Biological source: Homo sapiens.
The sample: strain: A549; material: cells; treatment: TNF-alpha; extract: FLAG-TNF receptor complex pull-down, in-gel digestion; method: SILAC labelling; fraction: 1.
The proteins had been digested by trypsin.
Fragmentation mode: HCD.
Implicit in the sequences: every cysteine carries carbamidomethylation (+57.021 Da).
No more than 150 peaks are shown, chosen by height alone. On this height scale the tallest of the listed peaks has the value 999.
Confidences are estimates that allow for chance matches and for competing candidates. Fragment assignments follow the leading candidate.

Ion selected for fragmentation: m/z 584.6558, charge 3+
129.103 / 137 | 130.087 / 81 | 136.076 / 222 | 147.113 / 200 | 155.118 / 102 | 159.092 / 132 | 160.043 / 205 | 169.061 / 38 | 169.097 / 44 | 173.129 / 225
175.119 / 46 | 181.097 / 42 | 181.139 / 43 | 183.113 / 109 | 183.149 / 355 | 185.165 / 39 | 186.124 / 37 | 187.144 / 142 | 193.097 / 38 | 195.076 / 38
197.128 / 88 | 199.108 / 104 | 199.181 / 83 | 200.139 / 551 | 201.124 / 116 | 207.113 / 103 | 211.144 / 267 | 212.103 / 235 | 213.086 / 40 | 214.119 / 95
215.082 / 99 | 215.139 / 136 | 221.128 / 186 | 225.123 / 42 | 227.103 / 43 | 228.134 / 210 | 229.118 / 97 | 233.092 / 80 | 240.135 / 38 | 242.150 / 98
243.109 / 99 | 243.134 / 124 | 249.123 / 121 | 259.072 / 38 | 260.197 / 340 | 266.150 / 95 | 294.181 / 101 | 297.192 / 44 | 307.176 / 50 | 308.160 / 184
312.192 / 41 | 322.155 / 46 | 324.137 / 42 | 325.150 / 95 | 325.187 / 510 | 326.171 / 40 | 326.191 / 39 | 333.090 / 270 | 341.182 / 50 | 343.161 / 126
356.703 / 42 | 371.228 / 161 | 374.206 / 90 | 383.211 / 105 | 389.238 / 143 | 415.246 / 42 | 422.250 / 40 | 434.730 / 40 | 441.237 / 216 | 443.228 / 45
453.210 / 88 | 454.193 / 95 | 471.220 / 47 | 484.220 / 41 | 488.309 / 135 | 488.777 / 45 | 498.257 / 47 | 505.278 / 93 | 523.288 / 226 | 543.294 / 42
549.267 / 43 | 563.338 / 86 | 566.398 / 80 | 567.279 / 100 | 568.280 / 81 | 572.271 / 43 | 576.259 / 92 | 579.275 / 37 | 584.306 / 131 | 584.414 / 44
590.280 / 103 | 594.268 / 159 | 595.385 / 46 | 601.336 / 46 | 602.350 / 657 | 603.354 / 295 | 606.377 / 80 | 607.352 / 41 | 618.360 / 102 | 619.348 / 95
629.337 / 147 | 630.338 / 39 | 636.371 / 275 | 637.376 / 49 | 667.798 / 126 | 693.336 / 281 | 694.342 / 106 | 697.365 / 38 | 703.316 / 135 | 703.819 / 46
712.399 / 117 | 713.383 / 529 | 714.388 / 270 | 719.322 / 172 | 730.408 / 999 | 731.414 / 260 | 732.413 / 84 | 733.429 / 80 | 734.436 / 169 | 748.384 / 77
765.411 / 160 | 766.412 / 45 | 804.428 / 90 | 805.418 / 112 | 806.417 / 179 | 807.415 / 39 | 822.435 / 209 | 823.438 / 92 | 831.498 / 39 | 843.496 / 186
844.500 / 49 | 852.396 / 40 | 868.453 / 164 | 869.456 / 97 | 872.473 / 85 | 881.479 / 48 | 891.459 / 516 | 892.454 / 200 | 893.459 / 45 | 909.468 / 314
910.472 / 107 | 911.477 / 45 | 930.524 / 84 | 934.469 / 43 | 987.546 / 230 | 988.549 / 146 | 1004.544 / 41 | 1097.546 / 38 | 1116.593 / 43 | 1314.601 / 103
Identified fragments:
129.10: y1-H2O+
130.09: y1-NH3+
147.11: y1+
173.13: int SI-CO
181.10: int PT-H2O
183.11: int SI-H2O
183.15: int PL-CO
186.12: int NV-CO
187.14: int TL-CO
195.08: b2-NH3+
197.13: int TL-H2O
199.11: int PT
201.12: int SI
211.14: int PL
212.10: b2+
214.12: int NV
215.14: int TL
225.12: int LE-H2O
229.12: int VE
242.15: int IQ
243.11: int QN
243.13: int LE
260.20: y2+
294.18: int LPT-H2O
297.19: a3+
307.18: b3-H2O+
308.16: b3-NH3+
312.19: int LPT
325.15: int NVE-H2O
325.19: b3+
326.19: b3+ 13C
343.16: int NVE
356.70: y6-H2O++
371.23: y3-H2O+
389.24: y3+
422.25: y7++
441.24: int PTLE
443.23: int SIQN
471.22: int QNVE
488.31: y4+
498.26: int PTLEG
505.28: b5-H2O+
523.29: b5+
602.35: y5+
603.35: y5+ 13C
618.36: b6-H2O+
619.35: b6-NH3+
636.37: b6+
637.38: b6+ 13C
712.40: y6-H2O+
713.38: y6-NH3+
714.39: y6-NH3+ 13C
730.41: y6+
731.41: y6+ 13C
732.41: y6+ 13C2
748.38: b7-NH3+
765.41: b7+
766.41: b7+ 13C
804.43: b8-H2O+
822.44: b8+
823.44: b8+ 13C
843.50: y7+
844.50: y7+ 13C
891.46: b9-H2O+
892.45: b9-H2O+ 13C
893.46: b9-H2O+ 13C2
909.47: b9+
910.47: b9+ 13C
911.48: b9+ 13C2
930.52: y8+
987.55: y9+
988.55: y9+ 13C
1004.54: b10-H2O+
1116.59: y10+
Suggested sequence: NPLPTLEGSIQNVELK - 0.98
Mods: none | Mass error: -0.5 ppm | Intensity explained: 63% | Measured neutral mass: 1750.946 Da | Order taken from the database: N1-P2, P4-T5